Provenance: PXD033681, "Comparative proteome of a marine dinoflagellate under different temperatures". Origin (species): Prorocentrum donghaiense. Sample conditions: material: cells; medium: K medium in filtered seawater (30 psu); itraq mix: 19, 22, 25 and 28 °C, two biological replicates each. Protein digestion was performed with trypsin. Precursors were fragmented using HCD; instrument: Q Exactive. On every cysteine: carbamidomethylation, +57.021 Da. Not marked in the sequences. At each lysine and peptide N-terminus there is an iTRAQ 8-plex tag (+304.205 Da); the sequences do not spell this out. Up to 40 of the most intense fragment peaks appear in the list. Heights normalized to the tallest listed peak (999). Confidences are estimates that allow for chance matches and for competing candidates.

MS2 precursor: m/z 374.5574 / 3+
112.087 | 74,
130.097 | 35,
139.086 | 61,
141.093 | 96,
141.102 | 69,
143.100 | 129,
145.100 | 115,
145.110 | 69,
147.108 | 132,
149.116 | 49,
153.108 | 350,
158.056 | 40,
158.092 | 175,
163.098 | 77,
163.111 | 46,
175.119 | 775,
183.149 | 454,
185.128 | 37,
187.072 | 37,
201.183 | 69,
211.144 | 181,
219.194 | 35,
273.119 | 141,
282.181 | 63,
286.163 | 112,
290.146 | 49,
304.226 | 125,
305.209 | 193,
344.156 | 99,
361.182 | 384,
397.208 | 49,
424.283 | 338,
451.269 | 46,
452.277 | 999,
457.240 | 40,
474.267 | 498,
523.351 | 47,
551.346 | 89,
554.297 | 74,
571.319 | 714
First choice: FVPLADR
Confidence in the match: 0.99
Modifications: only the fixed ones; Molecular formula: C45[13C]7H84N13[15N]O13; Theoretical neutral mass: 1120.6547 Da; Error: -3.9 ppm; Share of listed intensity explained: 76%; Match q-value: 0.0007; Observed mass: 1120.650 Da
Annotated peaks:
R-NH3 immonium 112.087
y1-NH3 158.092
y1 175.119
internal PL-CO 183.149
internal LA 185.128
internal AD 187.072
internal PL 211.144
y2-NH3 273.119
internal PLA 282.181
y5²⁺ 286.163
y2 290.146
y3-NH3 344.156
y3 361.182
internal PLAD 397.208
a1 424.283
b1 452.277
y4-NH3 457.240
y4 474.267
a2 523.351
b2 551.346
y5-NH3 554.297
y5 571.319